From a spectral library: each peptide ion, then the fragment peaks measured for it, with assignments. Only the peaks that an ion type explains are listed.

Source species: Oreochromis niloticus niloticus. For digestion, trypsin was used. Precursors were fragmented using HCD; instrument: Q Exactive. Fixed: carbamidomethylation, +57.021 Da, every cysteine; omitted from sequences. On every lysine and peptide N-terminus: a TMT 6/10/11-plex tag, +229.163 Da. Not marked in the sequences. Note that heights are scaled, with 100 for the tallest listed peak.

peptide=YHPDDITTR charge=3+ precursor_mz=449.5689
110.0718	100	imm. H
112.0874	15	imm. R-NH3
136.0760	22	imm. Y
158.0928	20	y(1)-NH3
175.1195	77	y(1)
185.0926	19	PD-CO internal
213.0875	21	PD internal
230.1706	100	whole tag
259.1403	9	y(2)-NH3
276.1675	7	y(2)
328.1147	28	PDD internal
365.2394	31	a(1)
371.6905	11	b(4)++
377.2151	25	y(3)
393.2345	72	b(1)
409.2063	11	y(7)++
429.2041	13	b(5)++
490.2993	26	y(4)
502.2988	31	a(2)
530.2938	47	b(2)
605.3276	36	y(5)
720.3546	49	y(6)
817.4075	12	y(7)
Probability: 99%

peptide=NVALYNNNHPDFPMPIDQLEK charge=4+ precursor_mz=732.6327
101.0712	23	imm. Q
102.0553	12	imm. E
110.0714	64	imm. H
120.0808	93	imm. F
136.0757	33	imm. Y
183.1491	51	PI-CO internal
211.1440	17	PI internal
213.0869	11	PD internal
230.1699	100	whole tag
244.0925	17	DQ internal
326.1708	31	PID internal
376.2754	98	y(1)
487.3071	12	y(2)-H2O
505.3181	95	y(2)
514.3181	19	b(3)
618.4034	33	y(3)
627.4025	17	b(4)
635.3297	15	b(9)++
729.4330	12	y(4)-NH3
741.3690	30	b(11)++
814.9041	51	b(12)++
861.4886	21	y(5)
863.4289	13	b(13)++
928.9503	42	b(14)++
1132.5948	14	b(8)
1269.6539	13	b(9)
Probability: 99%